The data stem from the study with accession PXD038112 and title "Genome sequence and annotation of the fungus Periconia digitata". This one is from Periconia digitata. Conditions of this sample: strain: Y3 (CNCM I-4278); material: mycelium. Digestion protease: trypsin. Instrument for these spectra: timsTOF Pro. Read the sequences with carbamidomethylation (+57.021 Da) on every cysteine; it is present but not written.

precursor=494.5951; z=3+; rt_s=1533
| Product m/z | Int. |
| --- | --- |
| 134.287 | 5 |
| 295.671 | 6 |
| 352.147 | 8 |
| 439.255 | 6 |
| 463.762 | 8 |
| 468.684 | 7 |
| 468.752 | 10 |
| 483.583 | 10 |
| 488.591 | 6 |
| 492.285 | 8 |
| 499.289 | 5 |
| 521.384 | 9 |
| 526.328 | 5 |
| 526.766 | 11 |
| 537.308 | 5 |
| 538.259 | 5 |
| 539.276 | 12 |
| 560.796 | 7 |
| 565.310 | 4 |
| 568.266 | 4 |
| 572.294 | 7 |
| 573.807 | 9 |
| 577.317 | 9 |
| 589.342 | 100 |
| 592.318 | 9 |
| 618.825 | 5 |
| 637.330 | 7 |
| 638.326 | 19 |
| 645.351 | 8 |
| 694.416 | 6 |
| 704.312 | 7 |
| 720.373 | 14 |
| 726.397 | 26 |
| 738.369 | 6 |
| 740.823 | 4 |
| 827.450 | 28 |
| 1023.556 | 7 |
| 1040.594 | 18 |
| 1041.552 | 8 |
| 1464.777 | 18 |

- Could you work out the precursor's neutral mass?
  In daltons, 1480.763, from (m/z − 1.00728) × 3.

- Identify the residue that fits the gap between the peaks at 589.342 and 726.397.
  The residue matching the gap of 137.055 is histidine (H), residue mass 137.059.

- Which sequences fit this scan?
  QEAINVTHPFGIR
Posterior probability: 0.99
Also possible: none

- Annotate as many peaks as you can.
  {"y8++": 463.762, "parent-H2O+++": 488.591, "y4+": 492.285, "b5-H2O+": 538.259, "y10++": 577.317, "y5+": 589.342, "b6-H2O+": 637.330, "b6-NH3+": 638.326, "y6+": 726.397, "b7-H2O+": 738.369, "y7+": 827.450, "y9-NH3+": 1023.556}